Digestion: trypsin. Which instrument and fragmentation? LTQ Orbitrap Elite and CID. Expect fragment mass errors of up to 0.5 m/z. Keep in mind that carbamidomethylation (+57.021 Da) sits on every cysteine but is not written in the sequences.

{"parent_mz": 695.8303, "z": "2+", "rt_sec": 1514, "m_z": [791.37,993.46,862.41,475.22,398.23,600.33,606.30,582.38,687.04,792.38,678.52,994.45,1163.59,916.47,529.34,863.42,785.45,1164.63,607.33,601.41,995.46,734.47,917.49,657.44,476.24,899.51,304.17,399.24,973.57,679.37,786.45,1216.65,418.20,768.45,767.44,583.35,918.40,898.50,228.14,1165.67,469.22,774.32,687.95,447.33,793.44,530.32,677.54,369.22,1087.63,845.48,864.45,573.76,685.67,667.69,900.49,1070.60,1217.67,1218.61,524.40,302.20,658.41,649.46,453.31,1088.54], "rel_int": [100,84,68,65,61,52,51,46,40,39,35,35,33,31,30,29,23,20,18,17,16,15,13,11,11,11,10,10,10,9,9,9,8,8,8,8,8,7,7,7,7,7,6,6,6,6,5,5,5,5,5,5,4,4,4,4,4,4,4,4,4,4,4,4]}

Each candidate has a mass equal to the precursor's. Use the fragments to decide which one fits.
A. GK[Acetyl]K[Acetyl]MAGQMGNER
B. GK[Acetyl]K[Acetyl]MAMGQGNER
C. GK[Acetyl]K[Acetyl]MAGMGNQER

Chosen: A (GK[Acetyl]K[Acetyl]MAGQMGNER).

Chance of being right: 0.90
Ion assignments: 228.14 (b2), 304.17 (y2), 398.23 (b3), 399.24 (b3+i), 418.20 (y3), 475.22 (y4), 476.24 (y4+i), 529.34 (b4), 530.32 (b4+i), 582.38 (b5-H2O or y10²⁺), 600.33 (b5), 601.41 (b5+i), 606.30 (y5), 607.33 (y5+i), 657.44 (b6), 658.41 (b6+i), 687.04 (parent-H2O²⁺), 734.47 (y6), 767.44 (b7-H2O), 768.45 (b7-NH3), 774.32 (y7-NH3), 785.45 (b7), 786.45 (b7+i), 791.37 (y7), 792.38 (y7+i), 845.48 (y8-NH3), 862.41 (y8), 863.42 (y8+i), 898.50 (b8-H2O), 899.51 (b8-NH3), 900.49 (b8-NH3+i), 916.47 (b8), 917.49 (b8+i), 973.57 (b9), 993.46 (y9), 994.45 (y9+i), 1070.60 (b10-NH3), 1087.63 (b10), 1088.54 (b10+i), 1163.59 (y10), 1164.63 (y10+i), 1216.65 (b11), 1217.67 (b11+i)